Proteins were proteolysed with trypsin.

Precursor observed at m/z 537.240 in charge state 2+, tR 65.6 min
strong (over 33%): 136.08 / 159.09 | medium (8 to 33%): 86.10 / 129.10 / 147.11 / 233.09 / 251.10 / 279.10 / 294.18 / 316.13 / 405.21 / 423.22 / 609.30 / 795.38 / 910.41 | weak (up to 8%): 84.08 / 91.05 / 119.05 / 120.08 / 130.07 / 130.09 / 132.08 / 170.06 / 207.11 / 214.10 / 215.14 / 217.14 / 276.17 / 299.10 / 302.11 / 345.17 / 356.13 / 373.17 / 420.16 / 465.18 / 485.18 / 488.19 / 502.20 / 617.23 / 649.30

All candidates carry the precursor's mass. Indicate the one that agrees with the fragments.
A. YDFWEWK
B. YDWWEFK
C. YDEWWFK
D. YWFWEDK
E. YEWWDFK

It is B, YDWWEFK. The counts of b and y ions that match are 4 for A, 8 for B, 5 for C, 2 for D and 3 for E.

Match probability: 99%
Matched peaks: imm K-NH3 at 84.08, imm F at 120.08, y1-H2O at 129.10, y1-NH3 at 130.09, imm Y at 136.08, y1 at 147.11, imm W at 159.09, a2 at 251.10, y2-H2O at 276.17, b2 at 279.10, y2 at 294.18, int. DW at 302.11, int. WE at 316.13, int. WW-CO at 345.17, int. WW at 373.17, y3-H2O at 405.21, y3 at 423.22, b3 at 465.18, int. DWW at 488.19, int. WWE at 502.20, y4 at 609.30, int. DWWE at 617.23, y5 at 795.38, y6 at 910.41